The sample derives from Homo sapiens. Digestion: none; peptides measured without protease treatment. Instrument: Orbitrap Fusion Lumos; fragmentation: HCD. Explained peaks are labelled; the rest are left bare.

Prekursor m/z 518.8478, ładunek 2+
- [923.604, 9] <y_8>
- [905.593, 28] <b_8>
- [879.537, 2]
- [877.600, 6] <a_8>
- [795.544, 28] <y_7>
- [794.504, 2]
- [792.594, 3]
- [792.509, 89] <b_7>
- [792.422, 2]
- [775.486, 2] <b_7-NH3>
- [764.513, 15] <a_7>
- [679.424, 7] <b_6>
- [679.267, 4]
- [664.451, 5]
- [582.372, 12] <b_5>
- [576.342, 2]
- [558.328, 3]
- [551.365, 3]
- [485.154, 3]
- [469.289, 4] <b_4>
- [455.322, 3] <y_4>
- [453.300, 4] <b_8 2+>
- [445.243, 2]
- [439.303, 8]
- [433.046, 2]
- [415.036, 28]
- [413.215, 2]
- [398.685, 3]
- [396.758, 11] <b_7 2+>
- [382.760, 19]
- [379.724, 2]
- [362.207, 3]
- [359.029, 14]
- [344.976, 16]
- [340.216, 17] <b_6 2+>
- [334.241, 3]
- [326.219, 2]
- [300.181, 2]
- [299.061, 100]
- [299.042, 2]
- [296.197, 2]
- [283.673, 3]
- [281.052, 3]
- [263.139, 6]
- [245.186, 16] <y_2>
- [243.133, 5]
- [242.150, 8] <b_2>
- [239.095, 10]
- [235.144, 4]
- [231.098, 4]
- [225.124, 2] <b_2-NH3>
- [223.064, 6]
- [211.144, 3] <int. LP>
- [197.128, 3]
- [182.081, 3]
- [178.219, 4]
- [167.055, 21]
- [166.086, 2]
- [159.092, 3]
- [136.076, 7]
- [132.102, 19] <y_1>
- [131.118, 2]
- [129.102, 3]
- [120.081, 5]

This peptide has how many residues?
9 amino acid residues.

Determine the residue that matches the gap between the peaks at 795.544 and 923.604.
A gap of 128.060 fits glutamine (Q), residue mass 128.059.

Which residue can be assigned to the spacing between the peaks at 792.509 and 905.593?
Delta = 113.084; match: leucine or isoleucine (L/I) (residue mass 113.084).

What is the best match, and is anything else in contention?
IQARLPLLL, almost certain, 99%

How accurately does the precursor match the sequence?
Since the calculated m/z is 518.8475, the error works out to +0.6 ppm.

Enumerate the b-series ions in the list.
b2, b4, b5, b6, b7 and b8.

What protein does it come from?
Integrator complex subunit 1 (INTS1, Q8N201), residues 1758 to 1766.